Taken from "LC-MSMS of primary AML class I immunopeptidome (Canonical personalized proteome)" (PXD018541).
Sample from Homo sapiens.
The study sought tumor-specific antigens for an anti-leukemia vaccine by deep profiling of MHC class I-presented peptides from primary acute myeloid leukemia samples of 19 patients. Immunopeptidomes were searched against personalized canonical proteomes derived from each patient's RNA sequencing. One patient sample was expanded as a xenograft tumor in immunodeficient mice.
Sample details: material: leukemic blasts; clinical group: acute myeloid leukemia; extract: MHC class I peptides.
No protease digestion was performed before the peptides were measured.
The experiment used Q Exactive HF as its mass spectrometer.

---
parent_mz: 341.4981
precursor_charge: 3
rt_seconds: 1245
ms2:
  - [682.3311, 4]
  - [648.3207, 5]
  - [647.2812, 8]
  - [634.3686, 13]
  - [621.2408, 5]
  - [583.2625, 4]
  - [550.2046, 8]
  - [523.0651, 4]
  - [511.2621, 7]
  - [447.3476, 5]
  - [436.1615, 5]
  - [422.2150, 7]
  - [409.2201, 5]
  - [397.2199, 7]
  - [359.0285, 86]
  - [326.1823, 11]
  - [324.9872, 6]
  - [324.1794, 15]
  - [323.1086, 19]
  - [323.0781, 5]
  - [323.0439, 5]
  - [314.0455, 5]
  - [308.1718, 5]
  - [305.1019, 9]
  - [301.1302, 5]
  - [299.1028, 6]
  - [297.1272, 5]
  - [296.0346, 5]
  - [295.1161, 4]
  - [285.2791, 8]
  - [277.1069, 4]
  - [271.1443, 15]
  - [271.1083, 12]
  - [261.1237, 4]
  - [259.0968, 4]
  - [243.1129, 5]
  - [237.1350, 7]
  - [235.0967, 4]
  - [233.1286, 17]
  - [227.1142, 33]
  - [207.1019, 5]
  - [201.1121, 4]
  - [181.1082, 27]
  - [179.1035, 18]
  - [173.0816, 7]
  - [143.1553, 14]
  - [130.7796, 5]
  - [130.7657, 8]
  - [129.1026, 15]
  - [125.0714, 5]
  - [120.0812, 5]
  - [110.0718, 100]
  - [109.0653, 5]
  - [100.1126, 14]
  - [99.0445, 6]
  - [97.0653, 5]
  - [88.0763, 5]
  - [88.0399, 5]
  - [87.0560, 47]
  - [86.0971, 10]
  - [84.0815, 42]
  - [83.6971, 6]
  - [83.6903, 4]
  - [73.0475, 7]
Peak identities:
m/z 87.0560: a1
m/z 110.0718: imm H
m/z 227.1142: y2
m/z 308.1718: y3-H2O
m/z 326.1823: y3
m/z 397.2199: y4
m/z 422.2150: int HNAV
m/z 511.2621: y5
m/z 583.2625: int PYHNA
m/z 648.3207: y6
m/z 682.3311: int PYHNAV
Candidate: NPYHNAVHA - 99%
Calculated mass: 1021.4730 Da
Error: -0.5 ppm
Intensity explained: 30%
Cleavages seen: 5 of 8
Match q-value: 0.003
Neutral mass: 1021.472 Da